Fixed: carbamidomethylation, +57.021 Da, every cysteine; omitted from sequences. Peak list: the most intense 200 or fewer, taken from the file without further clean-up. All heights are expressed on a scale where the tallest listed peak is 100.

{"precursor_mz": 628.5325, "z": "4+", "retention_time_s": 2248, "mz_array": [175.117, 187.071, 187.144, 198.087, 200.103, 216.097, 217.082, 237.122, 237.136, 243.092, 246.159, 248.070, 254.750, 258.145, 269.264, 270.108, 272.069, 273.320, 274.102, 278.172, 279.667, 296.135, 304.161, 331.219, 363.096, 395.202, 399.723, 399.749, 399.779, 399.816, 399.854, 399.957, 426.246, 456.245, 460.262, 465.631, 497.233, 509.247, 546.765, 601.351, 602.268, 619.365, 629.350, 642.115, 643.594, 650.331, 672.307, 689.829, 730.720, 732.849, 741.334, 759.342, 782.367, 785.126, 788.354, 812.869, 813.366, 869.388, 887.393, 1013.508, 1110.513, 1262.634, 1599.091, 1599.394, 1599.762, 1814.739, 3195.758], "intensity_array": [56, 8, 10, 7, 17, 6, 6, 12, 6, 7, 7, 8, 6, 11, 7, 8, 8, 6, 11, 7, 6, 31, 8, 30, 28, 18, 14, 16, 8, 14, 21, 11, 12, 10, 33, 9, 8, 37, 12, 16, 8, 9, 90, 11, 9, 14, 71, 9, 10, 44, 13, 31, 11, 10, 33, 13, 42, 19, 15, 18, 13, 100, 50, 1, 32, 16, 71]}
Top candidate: TGHVNYSQCSDAVSSLTEDERR (99%)
PTMs: only the fixed ones
Formula: C100H159N33O41S
Error: -3.3 ppm
Explained intensity: 49%
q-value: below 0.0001
Neutral mass: 2510.101 Da
Order not fixed by the main ion series: T1-H3, S10-D11, A12-V13, S14-D19
Fragment annotation: 175.117 -> y1, 187.071 -> internal-DA, 198.087 -> internal-SQ-H2O, 216.097 -> internal-SQ, 237.136 -> internal-HV, 248.070 -> internal-CS, 258.145 -> internal-AVS, 274.102 -> internal-SDA, 296.135 -> b3, 331.219 -> y2, 363.096 -> internal-CSD, 395.202 -> b4, 460.262 -> y3, 509.247 -> b5, 546.765 -> y9(2+), 672.307 -> b6, 732.849 -> y13(2+), 741.334 -> b7-H2O, 759.342 -> b7, 788.354 -> y6-NH3, 812.869 -> y14(2+), 869.388 -> b8-H2O, 887.393 -> b8, 1262.634 -> y11

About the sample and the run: Species of origin: Schistosoma mansoni. Experimental condition: material: esophageal fragment of adult worm; time: adult, 45 days after mouse infection. Digestion was done with trypsin. MS/MS acquired on Q Exactive HF.